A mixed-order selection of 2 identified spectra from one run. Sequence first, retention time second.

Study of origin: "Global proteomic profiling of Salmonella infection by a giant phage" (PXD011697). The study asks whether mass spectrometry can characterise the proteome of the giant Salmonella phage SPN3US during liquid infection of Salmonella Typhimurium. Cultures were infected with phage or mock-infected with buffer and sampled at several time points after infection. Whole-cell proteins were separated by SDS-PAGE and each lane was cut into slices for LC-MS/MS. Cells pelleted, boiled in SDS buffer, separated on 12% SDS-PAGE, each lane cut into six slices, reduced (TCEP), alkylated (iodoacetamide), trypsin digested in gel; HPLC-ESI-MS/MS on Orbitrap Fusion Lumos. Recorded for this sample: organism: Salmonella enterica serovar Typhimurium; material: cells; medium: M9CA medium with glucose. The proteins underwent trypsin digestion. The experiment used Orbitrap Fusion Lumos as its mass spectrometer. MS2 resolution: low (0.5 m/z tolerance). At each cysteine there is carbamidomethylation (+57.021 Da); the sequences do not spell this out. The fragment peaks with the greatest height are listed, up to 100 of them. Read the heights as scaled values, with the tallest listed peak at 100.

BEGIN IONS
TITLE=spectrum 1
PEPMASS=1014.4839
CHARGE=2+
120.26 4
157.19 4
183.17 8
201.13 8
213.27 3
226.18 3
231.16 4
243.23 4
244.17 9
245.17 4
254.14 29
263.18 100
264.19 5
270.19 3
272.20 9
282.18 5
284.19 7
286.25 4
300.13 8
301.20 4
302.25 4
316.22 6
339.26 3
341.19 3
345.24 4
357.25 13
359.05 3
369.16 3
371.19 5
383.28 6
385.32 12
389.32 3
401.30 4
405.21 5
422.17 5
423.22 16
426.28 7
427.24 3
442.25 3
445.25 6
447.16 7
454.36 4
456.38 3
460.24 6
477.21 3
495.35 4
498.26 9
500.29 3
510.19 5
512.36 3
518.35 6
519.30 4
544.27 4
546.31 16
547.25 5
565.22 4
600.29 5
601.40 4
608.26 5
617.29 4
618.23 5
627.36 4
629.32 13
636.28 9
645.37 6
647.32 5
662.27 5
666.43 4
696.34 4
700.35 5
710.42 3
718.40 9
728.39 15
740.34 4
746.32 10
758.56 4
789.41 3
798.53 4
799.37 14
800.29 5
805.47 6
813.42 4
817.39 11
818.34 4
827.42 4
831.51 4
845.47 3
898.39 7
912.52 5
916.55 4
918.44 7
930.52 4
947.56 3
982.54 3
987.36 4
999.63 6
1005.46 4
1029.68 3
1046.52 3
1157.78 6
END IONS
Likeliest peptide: VTAIPSDFVTVASTESCPF, very high, 98%
Marked peaks: y2 (263.18); y3 (423.22); y4 (510.19); y6 (740.34); y7 (827.42); y8 (898.39); b2 (201.13); b3 (272.20); b4 (385.32); b8 (831.51); b9 (930.52); y3-H2O (405.21); b2-H2O (183.17); b3-H2O (254.14); b7-H2O (666.43); b8-H2O (813.42); b9-H2O (912.52); a3 (244.17); a4 (357.25); a5 (454.36)
Eluted at 90.1 min

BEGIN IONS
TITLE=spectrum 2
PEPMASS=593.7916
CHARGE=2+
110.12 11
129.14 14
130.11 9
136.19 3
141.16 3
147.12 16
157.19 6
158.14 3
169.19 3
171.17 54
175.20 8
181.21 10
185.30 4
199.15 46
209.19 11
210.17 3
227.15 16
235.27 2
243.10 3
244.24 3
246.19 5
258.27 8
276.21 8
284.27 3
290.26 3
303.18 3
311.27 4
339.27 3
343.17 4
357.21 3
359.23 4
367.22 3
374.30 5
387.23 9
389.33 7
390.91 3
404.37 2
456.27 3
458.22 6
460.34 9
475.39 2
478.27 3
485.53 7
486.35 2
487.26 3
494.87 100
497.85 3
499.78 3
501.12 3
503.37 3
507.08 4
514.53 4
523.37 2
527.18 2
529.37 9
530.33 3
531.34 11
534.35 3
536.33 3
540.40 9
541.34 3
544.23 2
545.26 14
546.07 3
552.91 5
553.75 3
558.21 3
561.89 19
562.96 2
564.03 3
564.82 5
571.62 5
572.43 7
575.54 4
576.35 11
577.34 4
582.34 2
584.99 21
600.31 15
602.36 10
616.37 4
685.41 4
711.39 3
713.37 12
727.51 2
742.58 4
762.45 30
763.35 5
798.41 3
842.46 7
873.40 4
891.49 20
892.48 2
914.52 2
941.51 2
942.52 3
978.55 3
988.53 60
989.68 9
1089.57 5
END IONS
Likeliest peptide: PTPECAAALEK, very high, 99%
Marked peaks: y1 (147.12); y2 (276.21); y3 (389.33); y4 (460.34); y5 (531.34); y6 (602.36); y7 (762.45); y8 (891.49); y9 (988.53); y9^2 (494.87); y10 (1089.57); y10^2 (545.26); b2 (199.15); b8 (798.41); y1-H2O (129.14); y8-H2O (873.40); b2-H2O (181.21); a2 (171.17); precursor-H2O^2 (584.99); y7 13C (763.35); y8 13C (892.48); y9 13C (989.68)
Eluted at 37.7 min